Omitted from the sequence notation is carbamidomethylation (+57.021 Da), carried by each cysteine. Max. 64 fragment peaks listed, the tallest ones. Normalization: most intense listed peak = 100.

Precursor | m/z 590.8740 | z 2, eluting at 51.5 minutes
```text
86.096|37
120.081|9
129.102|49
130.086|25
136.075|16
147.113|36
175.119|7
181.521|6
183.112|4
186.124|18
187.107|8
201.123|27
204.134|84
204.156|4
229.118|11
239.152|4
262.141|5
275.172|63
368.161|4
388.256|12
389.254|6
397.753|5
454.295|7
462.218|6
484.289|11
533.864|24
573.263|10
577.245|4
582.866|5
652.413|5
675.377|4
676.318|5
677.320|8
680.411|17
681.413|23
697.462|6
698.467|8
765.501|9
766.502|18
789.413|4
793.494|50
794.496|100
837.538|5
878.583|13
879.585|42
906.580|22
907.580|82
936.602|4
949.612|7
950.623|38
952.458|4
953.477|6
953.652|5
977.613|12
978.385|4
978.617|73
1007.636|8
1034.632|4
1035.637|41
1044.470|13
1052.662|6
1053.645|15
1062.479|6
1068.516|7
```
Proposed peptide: DIVRPVIIAGK 0.99
Modified residues: none
Error: -0.4 ppm
Intensity explained: 44%
Source protein: Protein LOW PSII ACCUMULATION 1 (KIW84_030999, A0A9D5B016)
Protein positions: 290-300
Taxon: Pisum sativum
Measured neutral mass: 1179.733 Da
Fragment ions:
```text
86.096|37 imm. L/I
120.081|9 n/a
129.102|49 y1-H2O+
130.086|25 y1-NH3+
136.075|16 n/a
147.113|36 y1+
175.119|7 n/a
181.521|6 n/a
183.112|4 n/a
186.124|18 y2-H2O+
187.107|8 y2-NH3+
201.123|27 a2+
204.134|84 y2+
204.156|4 n/a
229.118|11 b2+
239.152|4 n/a
262.141|5 n/a
275.172|63 y3+
368.161|4 n/a
388.256|12 y4+
389.254|6 n/a
397.753|5 n/a
454.295|7 n/a
462.218|6 n/a
484.289|11 b4+
533.864|24 n/a
573.263|10 n/a
577.245|4 n/a
582.866|5 n/a
652.413|5 a6+
675.377|4 n/a
676.318|5 n/a
677.320|8 n/a
680.411|17 b6+
681.413|23 n/a
697.462|6 y7+
698.467|8 n/a
765.501|9 a7+
766.502|18 n/a
789.413|4 n/a
793.494|50 b7+
794.496|100 n/a
837.538|5 n/a
878.583|13 a8+
879.585|42 n/a
906.580|22 b8+
907.580|82 n/a
936.602|4 n/a
949.612|7 n/a
950.623|38 n/a
952.458|4 n/a
953.477|6 n/a
953.652|5 n/a
977.613|12 b9+
978.385|4 n/a
978.617|73 n/a
1007.636|8 n/a
1034.632|4 b10+
1035.637|41 n/a
1044.470|13 n/a
1052.662|6 n/a
1053.645|15 n/a
1062.479|6 n/a
1068.516|7 n/a
```

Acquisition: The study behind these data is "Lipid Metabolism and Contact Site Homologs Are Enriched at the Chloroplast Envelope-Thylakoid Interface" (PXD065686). Organism of origin: Lathyrus oleraceus. Recorded for this sample: material: chloroplast membrane fraction; extract: sucrose gradient membrane fraction, in-gel tryptic digest. Enzyme: trypsin. For these measurements the instrument was Orbitrap Eclipse.